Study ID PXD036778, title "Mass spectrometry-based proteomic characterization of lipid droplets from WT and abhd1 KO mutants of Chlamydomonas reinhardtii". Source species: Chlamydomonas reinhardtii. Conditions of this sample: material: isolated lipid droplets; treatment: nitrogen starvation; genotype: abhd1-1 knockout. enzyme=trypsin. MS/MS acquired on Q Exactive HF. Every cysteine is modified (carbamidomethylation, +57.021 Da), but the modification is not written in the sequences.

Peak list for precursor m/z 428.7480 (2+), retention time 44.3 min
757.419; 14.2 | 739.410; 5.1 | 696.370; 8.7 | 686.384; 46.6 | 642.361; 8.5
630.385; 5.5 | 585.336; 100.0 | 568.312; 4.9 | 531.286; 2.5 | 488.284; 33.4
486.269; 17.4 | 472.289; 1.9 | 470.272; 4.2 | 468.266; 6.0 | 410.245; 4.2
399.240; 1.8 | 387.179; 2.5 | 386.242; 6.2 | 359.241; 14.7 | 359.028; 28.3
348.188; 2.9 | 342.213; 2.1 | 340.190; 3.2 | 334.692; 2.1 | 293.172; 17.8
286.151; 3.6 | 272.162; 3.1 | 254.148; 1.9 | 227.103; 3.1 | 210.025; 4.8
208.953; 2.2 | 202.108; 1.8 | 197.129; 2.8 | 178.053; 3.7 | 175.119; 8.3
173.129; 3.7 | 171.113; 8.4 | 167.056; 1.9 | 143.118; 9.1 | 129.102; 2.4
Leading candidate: GLTPELAR (very strong, 99%)
Molecular formula: C37H65N11O12 | Calculated monoisotopic mass: 855.4814 Da | Mass error: +0.0 ppm | Share of listed intensity explained: 64% | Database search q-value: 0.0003 | Neutral mass: 855.481 Da | Residues whose order the peaks leave open: G1-L2, L6-A7
Annotated peaks: 143.118 is a2, 171.113 is b2, 175.119 is y1, 227.103 is int(PE), 254.148 is b3-H2O, 272.162 is b3, 293.172 is y5(2+), 334.692 is y6-H2O(2+), 342.213 is y3-NH3, 359.241 is y3, 470.272 is y4-H2O, 488.284 is y4, 568.312 is y5-NH3, 585.336 is y5, 686.384 is y6